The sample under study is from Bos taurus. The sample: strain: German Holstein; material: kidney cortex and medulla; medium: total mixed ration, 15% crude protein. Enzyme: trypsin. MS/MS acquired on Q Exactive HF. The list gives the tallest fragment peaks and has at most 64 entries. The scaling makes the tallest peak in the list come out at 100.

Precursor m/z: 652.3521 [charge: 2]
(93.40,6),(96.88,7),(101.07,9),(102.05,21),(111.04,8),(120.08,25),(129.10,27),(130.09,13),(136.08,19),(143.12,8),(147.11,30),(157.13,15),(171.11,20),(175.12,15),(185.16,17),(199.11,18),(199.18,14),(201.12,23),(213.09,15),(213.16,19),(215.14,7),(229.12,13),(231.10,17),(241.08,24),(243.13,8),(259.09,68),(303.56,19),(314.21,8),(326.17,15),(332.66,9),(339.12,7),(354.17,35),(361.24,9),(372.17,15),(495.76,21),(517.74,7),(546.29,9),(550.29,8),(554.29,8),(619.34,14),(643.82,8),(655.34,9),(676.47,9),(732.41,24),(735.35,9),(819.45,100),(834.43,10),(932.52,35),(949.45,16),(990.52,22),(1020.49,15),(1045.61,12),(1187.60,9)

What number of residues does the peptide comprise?
11 residues.

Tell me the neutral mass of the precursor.
Neutral mass: 1302.690 Da; formula: (m/z − 1.00728) × 2.

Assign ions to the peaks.
147.11 = y1, 361.24 = y3, 619.34 = y5, 732.41 = y6, 819.45 = y7, 932.52 = y8, 1045.61 = y9, 259.09 = b2, 372.17 = b3, 129.10 = y1-H2O, 130.09 = y1-NH3, 241.08 = b2-H2O, 354.17 = b3-H2O, 554.29 = b5-H2O, 102.05 = a1, 231.10 = a2, 201.12 = internal LS, 215.14 = internal TI, 243.13 = internal EL, 314.21 = internal LLS

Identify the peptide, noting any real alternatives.
- EELLSLEETIK, 0.99

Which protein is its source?
Rho guanine nucleotide exchange factor 1 (ARHGEF1, A0AAA9TE39), residues 1000 to 1010.

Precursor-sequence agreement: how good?
-1.7 ppm, based on a calculated m/z of 652.3532.